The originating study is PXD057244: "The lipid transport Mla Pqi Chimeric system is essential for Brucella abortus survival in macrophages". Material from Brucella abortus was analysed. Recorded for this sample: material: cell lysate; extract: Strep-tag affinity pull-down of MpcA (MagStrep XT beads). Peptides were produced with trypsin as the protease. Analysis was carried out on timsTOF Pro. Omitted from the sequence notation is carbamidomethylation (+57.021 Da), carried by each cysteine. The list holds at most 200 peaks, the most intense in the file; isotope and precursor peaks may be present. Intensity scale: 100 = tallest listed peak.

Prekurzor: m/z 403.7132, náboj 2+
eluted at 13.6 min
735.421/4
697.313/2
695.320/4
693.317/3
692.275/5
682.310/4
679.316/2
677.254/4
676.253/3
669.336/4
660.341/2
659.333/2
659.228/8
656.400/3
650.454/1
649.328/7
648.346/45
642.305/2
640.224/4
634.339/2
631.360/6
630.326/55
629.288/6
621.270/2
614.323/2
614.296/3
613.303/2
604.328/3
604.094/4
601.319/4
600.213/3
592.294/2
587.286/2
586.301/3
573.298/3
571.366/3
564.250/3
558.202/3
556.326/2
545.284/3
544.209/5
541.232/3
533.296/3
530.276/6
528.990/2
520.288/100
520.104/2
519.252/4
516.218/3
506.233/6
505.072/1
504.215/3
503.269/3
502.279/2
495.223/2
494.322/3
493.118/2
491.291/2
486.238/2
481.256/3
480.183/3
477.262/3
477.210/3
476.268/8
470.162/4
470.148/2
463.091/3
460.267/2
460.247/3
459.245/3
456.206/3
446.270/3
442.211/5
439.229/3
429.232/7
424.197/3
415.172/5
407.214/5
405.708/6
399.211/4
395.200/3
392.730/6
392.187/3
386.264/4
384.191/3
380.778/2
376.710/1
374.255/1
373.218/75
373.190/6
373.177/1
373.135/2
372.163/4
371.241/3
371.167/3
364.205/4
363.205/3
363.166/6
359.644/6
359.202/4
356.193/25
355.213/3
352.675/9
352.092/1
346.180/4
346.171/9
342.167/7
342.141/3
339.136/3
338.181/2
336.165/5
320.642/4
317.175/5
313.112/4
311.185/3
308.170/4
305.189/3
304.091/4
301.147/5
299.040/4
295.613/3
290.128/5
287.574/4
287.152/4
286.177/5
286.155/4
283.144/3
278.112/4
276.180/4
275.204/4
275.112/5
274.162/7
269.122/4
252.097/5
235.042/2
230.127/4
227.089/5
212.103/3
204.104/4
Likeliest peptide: GTQFPTR, 80%
Neutral mass: 805.412 Da
Fragment annotation: b3-H2O (269.122) | y3-H2O (355.213) | y3-NH3 (356.193) | internal QFP (373.190) | y3 (373.218) | prec-NH3^2 (395.200) | y4-H2O (502.279) | y4-NH3 (503.269) | y4 (520.288) | b6-H2O (614.296) | y5-H2O (630.326) | y5 (648.346)